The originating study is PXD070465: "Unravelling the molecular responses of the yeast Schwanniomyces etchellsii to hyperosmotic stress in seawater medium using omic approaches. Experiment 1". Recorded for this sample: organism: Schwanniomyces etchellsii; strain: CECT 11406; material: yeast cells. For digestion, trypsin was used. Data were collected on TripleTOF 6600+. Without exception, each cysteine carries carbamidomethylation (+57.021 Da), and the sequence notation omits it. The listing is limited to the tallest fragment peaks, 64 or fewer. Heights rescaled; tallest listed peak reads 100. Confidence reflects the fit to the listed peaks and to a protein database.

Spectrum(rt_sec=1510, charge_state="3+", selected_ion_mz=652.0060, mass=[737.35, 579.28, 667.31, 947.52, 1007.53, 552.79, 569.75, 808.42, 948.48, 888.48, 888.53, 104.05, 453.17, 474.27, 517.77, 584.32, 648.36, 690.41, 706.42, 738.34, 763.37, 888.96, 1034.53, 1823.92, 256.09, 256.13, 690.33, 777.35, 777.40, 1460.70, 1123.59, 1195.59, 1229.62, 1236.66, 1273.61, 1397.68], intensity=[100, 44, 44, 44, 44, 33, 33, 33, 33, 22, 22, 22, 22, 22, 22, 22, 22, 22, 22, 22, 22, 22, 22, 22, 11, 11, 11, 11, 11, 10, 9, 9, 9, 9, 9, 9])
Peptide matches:
- MDAYKVIVSPIASETAMK (0.90)
Modified residues: none
Molecular formula: C86H144N20O27S2
Monoisotopic mass: 1952.9951 Da
Precursor mass error: +0.5 ppm
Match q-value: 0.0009
Observed mass: 1952.996 Da
Peak labels: 579.28 = y5 | 737.35 = y7 | 1034.53 = y10 | 517.77 = y10++ | 1007.53 = b9 | 552.79 = b10++ | 690.33 = b6-H2O | 104.05 = Imm-M